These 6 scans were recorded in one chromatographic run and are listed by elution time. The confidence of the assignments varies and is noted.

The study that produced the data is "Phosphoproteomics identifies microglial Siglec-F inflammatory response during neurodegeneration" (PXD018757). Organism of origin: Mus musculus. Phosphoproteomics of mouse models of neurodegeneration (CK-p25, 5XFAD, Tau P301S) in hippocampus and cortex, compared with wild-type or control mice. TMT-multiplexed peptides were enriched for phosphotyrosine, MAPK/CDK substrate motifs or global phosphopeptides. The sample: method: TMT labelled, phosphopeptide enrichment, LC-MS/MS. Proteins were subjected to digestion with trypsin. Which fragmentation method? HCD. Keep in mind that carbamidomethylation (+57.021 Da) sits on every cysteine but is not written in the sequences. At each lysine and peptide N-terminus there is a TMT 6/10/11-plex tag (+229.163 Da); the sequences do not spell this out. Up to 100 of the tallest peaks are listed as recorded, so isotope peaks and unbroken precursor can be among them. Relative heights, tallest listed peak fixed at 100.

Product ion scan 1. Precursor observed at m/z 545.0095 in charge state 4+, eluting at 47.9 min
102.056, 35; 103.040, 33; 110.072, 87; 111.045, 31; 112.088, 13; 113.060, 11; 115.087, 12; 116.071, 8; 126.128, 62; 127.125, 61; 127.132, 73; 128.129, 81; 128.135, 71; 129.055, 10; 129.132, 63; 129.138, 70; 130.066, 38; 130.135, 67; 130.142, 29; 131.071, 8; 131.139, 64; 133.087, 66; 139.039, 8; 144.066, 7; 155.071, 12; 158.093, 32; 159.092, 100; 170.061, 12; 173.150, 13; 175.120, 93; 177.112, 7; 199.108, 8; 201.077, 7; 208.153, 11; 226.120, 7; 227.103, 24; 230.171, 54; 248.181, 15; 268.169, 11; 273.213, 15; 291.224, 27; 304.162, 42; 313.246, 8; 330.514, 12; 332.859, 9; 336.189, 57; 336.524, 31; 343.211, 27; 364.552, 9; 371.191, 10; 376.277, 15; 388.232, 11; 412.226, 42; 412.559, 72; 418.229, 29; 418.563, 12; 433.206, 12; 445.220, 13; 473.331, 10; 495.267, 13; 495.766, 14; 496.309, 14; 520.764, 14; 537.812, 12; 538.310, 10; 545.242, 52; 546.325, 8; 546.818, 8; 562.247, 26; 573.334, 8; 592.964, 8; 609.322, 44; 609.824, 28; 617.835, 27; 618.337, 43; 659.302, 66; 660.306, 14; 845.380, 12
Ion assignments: 175.12 [y(1) +R], 304.16 [y(2) +E], 433.21 [y(3) +E], 562.25 [y(4) +E], 659.30 [y(5) +P], 845.38 [y(6) +W], 158.09 [y(1)-NH3], 617.84 [b(10)-H3PO4²⁺], 102.06 [imm. E], 110.07 [imm. H], 112.09 [imm. R-NH3], 159.09 [imm. W], 230.17 [cleaved tag], 126.13 [reporter], 127.13 [reporter], 127.13 [reporter], 128.13 [reporter], 128.14 [reporter], 129.13 [reporter], 129.14 [reporter], 130.14 [reporter], 130.14 [reporter], 131.14 [reporter], 660.31 [y(5) isotope]
Sequences that fit:
  RGHGS[Phospho]RGSLDWPEEER - 0.45
  RGHGSRGS[Phospho]LDWPEEER - 0.45
Positional isomers that this scan does not fully resolve.

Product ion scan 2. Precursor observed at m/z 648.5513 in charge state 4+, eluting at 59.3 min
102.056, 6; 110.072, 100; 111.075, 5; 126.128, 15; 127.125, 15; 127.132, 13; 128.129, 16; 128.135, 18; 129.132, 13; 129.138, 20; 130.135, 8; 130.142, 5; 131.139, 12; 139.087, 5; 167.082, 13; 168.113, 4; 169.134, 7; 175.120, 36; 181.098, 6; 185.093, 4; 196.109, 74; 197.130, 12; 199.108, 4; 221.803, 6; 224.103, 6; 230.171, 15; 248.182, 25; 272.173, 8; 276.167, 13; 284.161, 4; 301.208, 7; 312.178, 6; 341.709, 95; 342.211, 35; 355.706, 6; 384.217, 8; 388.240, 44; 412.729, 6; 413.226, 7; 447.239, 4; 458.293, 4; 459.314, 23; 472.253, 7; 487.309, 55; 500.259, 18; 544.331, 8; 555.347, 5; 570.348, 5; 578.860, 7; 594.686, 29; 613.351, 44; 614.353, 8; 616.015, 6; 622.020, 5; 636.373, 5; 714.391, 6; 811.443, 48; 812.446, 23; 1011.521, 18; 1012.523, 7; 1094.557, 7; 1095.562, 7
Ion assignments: 175.12 [y(1) +R], 312.18 [y(2) +H], 413.23 [y(3) +T], 500.26 [y(4) +S], 714.39 [y(6) +TL], 811.44 [y(7) +P], 1011.52 [y(9) +AE], 301.21 [b(1) +A], 388.24 [b(2) +S], 487.31 [b(3) +V], 544.33 [b(4) +G], 1094.56 [y(10)-CH4SO], 459.31 [a(3)], 181.10 [int PT-H2O], 199.11 [int PT], 102.06 [imm. E], 110.07 [imm. H], 230.17 [cleaved tag], 126.13 [reporter], 127.13 [reporter], 127.13 [reporter], 128.13 [reporter], 128.14 [reporter], 129.13 [reporter], 129.14 [reporter], 130.14 [reporter], 130.14 [reporter], 131.14 [reporter], 111.08 [imm. H isotope], 812.45 [y(7) isotope], 1012.52 [y(9) isotope], 1095.56 [y(10)-CH4SO isotope]
Sequences that fit:
  ASVGS[Phospho]PGGSSEAHM[Oxidation]AEPTLSTHR - 0.98
Matched intensity: 56%
Backbone bonds with an ion: 11 of 22

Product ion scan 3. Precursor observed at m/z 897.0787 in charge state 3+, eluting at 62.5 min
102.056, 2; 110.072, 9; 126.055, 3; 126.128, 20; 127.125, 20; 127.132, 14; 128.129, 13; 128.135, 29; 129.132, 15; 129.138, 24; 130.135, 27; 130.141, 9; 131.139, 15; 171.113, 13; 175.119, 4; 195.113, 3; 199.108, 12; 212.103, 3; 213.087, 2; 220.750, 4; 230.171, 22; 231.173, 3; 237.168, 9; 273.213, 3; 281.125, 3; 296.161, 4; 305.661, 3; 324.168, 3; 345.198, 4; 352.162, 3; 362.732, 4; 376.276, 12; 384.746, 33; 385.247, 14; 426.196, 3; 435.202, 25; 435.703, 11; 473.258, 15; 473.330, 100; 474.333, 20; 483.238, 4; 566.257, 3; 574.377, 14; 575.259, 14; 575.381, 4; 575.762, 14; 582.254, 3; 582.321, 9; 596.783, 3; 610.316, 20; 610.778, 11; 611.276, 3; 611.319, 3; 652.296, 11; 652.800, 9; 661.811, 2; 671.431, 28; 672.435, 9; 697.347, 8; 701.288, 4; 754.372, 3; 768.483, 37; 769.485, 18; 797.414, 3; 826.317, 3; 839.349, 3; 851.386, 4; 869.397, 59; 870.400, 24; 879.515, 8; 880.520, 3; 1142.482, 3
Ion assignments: 376.28 [y(1) +K], 473.33 [y(2) +P], 237.17 [y(2)²⁺], 574.38 [y(3) +T], 671.43 [y(4) +P], 768.48 [y(5) +P], 384.75 [y(5)²⁺], 345.20 [b(1) +D], 473.26 [b(3) +GA], 610.32 [b(4) +H], 305.66 [b(4)²⁺], 697.35 [b(5) +S], 754.37 [b(6) +G], 869.40 [b(7) +D], 435.20 [b(7)²⁺], 879.52 [y(6)-H2O], 851.39 [b(7)-H2O], 426.20 [b(7)-H2O²⁺], 575.26 [b(10)-H3PO4²⁺], 610.78 [b(11)-H3PO4²⁺], 701.29 [b(12)-H2O²⁺], 582.32 [a(4)], 171.11 [int PT-CO], 195.11 [int PP], 199.11 [int PT], 212.10 [int PN], 213.09 [int DP], 296.16 [int PPT], 102.06 [imm. E], 110.07 [imm. H], 230.17 [cleaved tag], 126.13 [reporter], 127.13 [reporter], 127.13 [reporter], 128.13 [reporter], 128.14 [reporter], 129.13 [reporter], 129.14 [reporter], 130.14 [reporter], 130.14 [reporter], 131.14 [reporter], 231.17 [cleaved tag isotope], 385.25 [y(5)²⁺ isotope], 435.70 [b(7)²⁺ isotope], 474.33 [y(2) isotope], 575.38 [y(3) isotope], 575.76 [b(10)-H3PO4²⁺ isotope], 611.28 [b(11)-H3PO4²⁺ isotope], 611.32 [b(4) isotope], 672.44 [y(4) isotope], 769.49 [y(5) isotope], 870.40 [b(7) isotope], 880.52 [y(6)-H2O isotope]
Sequences that fit:
  DGAHSGDPNS[Phospho]ATEEDEPPTPK - 0.98
Matched intensity: 92%
Backbone bonds with an ion: 11 of 20

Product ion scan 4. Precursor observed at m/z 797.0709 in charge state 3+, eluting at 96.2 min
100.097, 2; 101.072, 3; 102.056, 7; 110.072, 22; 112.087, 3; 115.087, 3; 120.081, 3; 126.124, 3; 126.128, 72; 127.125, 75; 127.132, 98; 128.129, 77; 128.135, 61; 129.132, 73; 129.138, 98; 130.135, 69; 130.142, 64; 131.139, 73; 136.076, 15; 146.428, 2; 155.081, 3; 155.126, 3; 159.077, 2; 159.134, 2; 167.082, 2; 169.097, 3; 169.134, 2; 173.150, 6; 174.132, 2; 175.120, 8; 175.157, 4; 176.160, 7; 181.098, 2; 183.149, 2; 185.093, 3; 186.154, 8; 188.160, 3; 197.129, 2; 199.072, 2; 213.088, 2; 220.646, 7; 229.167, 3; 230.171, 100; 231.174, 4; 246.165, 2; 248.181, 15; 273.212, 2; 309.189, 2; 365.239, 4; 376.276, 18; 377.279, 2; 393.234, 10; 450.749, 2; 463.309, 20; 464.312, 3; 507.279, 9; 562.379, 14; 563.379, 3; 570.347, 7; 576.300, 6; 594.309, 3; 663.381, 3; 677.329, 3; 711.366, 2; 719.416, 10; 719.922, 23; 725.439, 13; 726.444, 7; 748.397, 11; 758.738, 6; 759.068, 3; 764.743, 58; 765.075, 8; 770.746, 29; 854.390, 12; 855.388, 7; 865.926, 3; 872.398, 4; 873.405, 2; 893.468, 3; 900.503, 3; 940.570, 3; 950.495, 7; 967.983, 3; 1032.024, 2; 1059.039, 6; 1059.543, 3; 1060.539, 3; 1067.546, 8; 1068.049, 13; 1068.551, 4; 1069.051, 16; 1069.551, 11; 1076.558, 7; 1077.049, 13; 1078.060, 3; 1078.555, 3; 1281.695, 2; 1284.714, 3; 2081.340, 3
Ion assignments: 376.28 [y(1) +K], 463.31 [y(2) +S], 562.38 [y(3) +V], 725.44 [y(4) +Y], 719.42 [y(10)²⁺], 393.23 [b(1) +Y], 507.28 [b(2) +N], 576.30 [b(3)-H3PO4], 854.39 [b(5)-H3PO4], 365.24 [a(1)], 112.09 [imm. R-NH3], 136.08 [imm. Y], 230.17 [cleaved tag], 126.12 [reporter], 126.13 [reporter], 127.13 [reporter], 127.13 [reporter], 128.13 [reporter], 128.14 [reporter], 129.13 [reporter], 129.14 [reporter], 130.14 [reporter], 130.14 [reporter], 131.14 [reporter], 231.17 [cleaved tag isotope], 377.28 [y(1) isotope], 464.31 [y(2) isotope], 563.38 [y(3) isotope], 726.44 [y(4) isotope], 855.39 [b(5)-H3PO4 isotope]
Sequences that fit:
  YNS[Phospho]YDINRDTLYVSK - 0.75
  YNSYDINRDT[Phospho]LYVSK - 0.10
  YNSY[Phospho]DINRDTLYVSK - 0.10
Positional isomers that this scan does not fully resolve.

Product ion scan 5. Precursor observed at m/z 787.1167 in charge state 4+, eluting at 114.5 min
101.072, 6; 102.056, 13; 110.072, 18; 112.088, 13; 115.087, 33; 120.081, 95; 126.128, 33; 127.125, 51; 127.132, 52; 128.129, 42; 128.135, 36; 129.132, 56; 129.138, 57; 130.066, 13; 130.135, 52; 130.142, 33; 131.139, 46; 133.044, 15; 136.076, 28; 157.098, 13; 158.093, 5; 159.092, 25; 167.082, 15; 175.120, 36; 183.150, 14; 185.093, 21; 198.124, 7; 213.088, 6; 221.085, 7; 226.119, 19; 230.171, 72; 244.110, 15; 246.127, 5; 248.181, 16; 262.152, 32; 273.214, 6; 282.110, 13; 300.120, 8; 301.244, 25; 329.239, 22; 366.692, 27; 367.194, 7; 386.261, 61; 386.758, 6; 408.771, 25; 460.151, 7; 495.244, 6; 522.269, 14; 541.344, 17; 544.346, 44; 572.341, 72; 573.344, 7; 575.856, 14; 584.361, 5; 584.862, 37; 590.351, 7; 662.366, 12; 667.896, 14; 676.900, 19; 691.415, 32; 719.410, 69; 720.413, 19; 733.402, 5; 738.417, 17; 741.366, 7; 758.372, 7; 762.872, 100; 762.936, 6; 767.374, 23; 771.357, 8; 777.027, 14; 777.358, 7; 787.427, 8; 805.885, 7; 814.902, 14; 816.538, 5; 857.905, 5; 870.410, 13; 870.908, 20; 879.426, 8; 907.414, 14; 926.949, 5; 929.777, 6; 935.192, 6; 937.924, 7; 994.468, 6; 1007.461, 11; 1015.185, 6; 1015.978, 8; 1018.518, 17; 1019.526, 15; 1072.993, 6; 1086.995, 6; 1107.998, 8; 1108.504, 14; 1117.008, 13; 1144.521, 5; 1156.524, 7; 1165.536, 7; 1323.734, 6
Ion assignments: 175.12 [y(1) +R], 262.15 [y(2) +S], 366.69 [y(6)²⁺], 495.24 [y(8)²⁺ +QE], 329.24 [b(1) +V], 386.26 [b(2) +G], 572.34 [b(3) +W], 719.41 [b(4) +F], 1018.52 [b(7) +PSD], 158.09 [y(1)-NH3], 1072.99 [y(18)-H3PO4²⁺], 301.24 [a(1)], 544.35 [a(3)], 691.42 [a(4)], 282.11 [int PSD-H2O], 300.12 [int PSD], 460.15 [int PSDC], 101.07 [imm. Q], 102.06 [imm. E], 112.09 [imm. R-NH3], 120.08 [imm. F], 133.04 [imm. C(cam)], 159.09 [imm. W], 230.17 [cleaved tag], 126.13 [reporter], 127.13 [reporter], 127.13 [reporter], 128.13 [reporter], 128.14 [reporter], 129.13 [reporter], 129.14 [reporter], 130.14 [reporter], 130.14 [reporter], 131.14 [reporter], 367.19 [y(6)²⁺ isotope], 573.34 [b(3) isotope], 720.41 [b(4) isotope], 1019.53 [b(7) isotope]
Sequences that fit:
  VGWFPSDCLEEVANRS[Phospho]QEGRQESR - 0.85
  anything else - 0.15
Matched intensity: 60%
Backbone bonds with an ion: 9 of 23

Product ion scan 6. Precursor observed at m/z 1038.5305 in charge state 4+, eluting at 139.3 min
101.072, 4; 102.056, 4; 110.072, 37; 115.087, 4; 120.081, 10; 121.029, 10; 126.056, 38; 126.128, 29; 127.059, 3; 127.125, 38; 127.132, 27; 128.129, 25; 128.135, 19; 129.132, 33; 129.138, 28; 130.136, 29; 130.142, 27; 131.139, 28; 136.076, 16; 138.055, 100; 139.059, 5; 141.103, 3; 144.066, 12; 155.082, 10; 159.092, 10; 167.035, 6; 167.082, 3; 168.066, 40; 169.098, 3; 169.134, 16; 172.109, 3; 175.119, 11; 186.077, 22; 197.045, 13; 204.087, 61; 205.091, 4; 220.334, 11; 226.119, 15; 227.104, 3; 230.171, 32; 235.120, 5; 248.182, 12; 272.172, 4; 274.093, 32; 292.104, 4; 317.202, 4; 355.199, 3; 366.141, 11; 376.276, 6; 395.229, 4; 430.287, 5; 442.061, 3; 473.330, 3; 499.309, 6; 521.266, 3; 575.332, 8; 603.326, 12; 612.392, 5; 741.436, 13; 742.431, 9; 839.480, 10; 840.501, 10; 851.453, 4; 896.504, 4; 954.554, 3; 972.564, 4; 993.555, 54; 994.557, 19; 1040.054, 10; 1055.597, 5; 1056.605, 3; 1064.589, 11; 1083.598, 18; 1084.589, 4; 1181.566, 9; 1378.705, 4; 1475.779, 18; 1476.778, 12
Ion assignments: 175.12 [y(1) +R], 272.17 [y(2) +P], 839.48 [y(7)], 896.50 [y(8) +G], 993.56 [y(9) +P], 1064.59 [y(10) +A], 1475.78 [y(14)], 317.20 [b(1) +S], 430.29 [b(2) +L], 1181.57 [b(9)], 499.31 [b(3)-H3PO4], 612.39 [b(4)-H3PO4], 741.44 [b(5)-H3PO4], 840.50 [b(6)-H3PO4], 954.55 [b(8)-H3PO4], 1083.60 [b(9)-H3PO4], 226.12 [int PGA], 355.20 [int PVGT], 395.23 [int PPSL], 603.33 [int PPSLAH], 102.06 [imm. E], 110.07 [imm. H], 136.08 [imm. Y], 159.09 [imm. W], 230.17 [cleaved tag], 126.13 [reporter], 127.13 [reporter], 127.13 [reporter], 128.13 [reporter], 128.14 [reporter], 129.13 [reporter], 129.14 [reporter], 130.14 [reporter], 130.14 [reporter], 131.14 [reporter], 994.56 [y(9) isotope], 1476.78 [y(14) isotope]
Sequences that fit:
  SLS[Phospho]LEVGGEPVGTSGSGIHPPSLAHPGAWAPGPPPYLPR - 0.90
Matched intensity: 55%
Backbone bonds with an ion: 10 of 38